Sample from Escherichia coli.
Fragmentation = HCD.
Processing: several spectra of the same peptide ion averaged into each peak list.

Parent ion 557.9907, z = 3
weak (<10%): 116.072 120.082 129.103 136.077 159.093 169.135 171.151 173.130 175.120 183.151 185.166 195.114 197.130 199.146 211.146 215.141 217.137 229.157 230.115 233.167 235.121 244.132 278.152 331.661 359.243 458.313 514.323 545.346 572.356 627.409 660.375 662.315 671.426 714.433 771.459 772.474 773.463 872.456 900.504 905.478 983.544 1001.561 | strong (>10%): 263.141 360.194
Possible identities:
1) RLMLLSGETVNVAIR	90%
Mods: none
Formula: C72H130N22O21S
Calculated mass: 1670.9502 Da
Cleavages seen: 10 of 14
Protein match: HTH-type transcriptional repressor AllR (allR, P0ACN4)
Protein positions: 108-122
Explained peaks: {"y1+": 175.120, "y3+": 359.243, "y4+": 458.313, "y5+": 572.356, "y6+": 671.426, "y7+": 772.474, "b4+": 514.323, "b5+": 627.409, "b6+": 714.433, "b7+": 771.459, "b8+": 900.504, "b9+": 1001.561, "b9-H2O+": 983.544}